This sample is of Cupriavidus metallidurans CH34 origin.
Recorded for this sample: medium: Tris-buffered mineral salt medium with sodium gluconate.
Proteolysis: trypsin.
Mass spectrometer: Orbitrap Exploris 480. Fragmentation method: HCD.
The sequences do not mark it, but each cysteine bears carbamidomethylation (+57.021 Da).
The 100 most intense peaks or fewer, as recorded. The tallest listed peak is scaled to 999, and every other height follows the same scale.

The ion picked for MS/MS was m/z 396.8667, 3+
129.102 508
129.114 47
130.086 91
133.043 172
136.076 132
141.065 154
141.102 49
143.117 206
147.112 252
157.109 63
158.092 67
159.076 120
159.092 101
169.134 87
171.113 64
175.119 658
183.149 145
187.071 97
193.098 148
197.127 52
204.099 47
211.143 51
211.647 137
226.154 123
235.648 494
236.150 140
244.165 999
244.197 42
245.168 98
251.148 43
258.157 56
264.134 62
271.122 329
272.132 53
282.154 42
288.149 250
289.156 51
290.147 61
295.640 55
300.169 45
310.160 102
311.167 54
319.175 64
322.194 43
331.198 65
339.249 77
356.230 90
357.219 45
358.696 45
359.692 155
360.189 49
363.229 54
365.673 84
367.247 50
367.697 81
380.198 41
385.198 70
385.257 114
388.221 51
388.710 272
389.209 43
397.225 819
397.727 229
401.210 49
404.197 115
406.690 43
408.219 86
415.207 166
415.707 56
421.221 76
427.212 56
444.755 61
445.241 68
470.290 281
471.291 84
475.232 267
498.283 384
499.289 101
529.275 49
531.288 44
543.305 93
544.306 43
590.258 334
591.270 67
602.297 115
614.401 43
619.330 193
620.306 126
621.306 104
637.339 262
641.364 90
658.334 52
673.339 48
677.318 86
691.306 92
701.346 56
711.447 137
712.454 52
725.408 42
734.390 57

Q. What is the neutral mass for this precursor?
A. The expression (m/z − 1.00728) × 3 evaluates to 1187.578 Da.

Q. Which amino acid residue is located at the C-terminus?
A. K = lysine.

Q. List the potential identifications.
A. MRPLTDACPK 99%

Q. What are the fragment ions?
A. 147.112 (y(1)); 244.165 (y(2)); 404.197 (y(3)); 475.232 (y(4)); 590.258 (y(5)); 691.306 (y(6)); 529.275 (y(9)++); 288.149 (b(2)); 385.198 (b(3)); 498.283 (b(4)); 300.169 (b(5)++); 129.102 (y(1)-H2O); 130.086 (y(1)-NH3); 226.154 (y(2)-H2O); 271.122 (b(2)-NH3); 470.290 (a(4)); 367.247 (internal-RPL); 129.114 (imm R); 133.043 (imm C(cam)); 245.168 (y(2) isotope); 289.156 (b(2) isotope); 471.291 (a(4) isotope); 499.289 (b(4) isotope)